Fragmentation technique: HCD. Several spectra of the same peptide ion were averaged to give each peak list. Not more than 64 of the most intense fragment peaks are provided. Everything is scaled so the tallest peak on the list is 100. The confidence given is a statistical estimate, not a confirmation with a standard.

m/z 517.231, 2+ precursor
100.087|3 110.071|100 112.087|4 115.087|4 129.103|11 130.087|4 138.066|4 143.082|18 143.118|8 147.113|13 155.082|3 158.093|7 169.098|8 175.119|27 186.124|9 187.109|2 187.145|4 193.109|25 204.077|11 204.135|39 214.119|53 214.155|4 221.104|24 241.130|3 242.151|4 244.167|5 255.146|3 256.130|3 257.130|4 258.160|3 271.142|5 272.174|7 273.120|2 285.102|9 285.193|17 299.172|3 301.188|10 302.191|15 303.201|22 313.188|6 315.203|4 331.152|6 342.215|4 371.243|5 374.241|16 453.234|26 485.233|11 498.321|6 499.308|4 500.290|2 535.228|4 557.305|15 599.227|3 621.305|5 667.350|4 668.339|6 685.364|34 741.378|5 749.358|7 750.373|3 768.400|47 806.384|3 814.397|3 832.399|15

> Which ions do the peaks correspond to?
175.12 (y1), 621.31 (y5), 749.36 (y6), 285.10 (b2), 599.23 (b5), 158.09 (y1-NH3), 258.16 (y2-CH4SO), 371.24 (y3-CH4SO), 500.29 (y4-CH4SO), 557.31 (y5-CH4SO), 685.36 (y6-CH4SO), 832.40 (y7-CH4SO), 221.10 (b2-CH4SO), 535.23 (b5-CH4SO), 485.23 (prec-CH4SO 2+), 110.07 (imm H), 112.09 (imm R-NH3), 750.37 (y6 13C)

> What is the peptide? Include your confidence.
HM[Oxidation]QGELM[Oxidation]R
P(correct): 0.99
Alternative assignments: none close

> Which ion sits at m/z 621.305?
Ion y5 is the peak at m/z 621.305: the last 5 residues (GELMR), charge 1+.

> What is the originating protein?
Methyl-accepting chemotaxis protein I (tsr, P02942), residues 258 to 265.